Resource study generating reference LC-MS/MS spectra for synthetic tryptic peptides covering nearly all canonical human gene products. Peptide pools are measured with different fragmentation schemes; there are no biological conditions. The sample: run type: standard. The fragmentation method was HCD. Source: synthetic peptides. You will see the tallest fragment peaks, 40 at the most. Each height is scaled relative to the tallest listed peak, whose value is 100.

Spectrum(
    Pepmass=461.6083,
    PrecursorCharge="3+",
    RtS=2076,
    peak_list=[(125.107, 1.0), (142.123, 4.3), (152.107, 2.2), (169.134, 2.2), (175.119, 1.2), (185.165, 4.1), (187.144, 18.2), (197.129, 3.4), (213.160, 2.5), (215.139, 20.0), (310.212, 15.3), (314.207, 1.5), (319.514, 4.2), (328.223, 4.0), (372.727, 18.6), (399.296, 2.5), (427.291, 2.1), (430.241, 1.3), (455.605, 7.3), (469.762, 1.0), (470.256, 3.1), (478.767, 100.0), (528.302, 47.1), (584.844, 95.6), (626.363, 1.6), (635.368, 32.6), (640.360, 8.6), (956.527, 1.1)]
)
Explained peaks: 175.12 = y1; 185.17 = int. IV-CO; 187.14 = a2; 197.13 = b2-H2O; 213.16 = int. IV; 215.14 = b2; 310.21 = b3-H2O; 314.21 = int. TIV; 328.22 = b3; 372.73 = y7^2; 399.30 = a4; 427.29 = b4; 430.24 = y8^2; 455.61 = parent-H2O^3; 469.76 = y9-H2O^2; 470.26 = y9-NH3^2; 478.77 = y9^2; 528.30 = y10^2; 584.84 = y11^2; 626.36 = y12-H2O^2; 635.37 = y12^2; 956.53 = y9
Best candidate: LTIVPDGGVSRLR (prob. 99%)
Modified residues: none
Molecular formula: C60H107N19O18
Theoretical neutral mass: 1381.8041 Da
Error: -0.8 ppm
Bond coverage: 7 of 12
Stretches of unproven order: G7-L12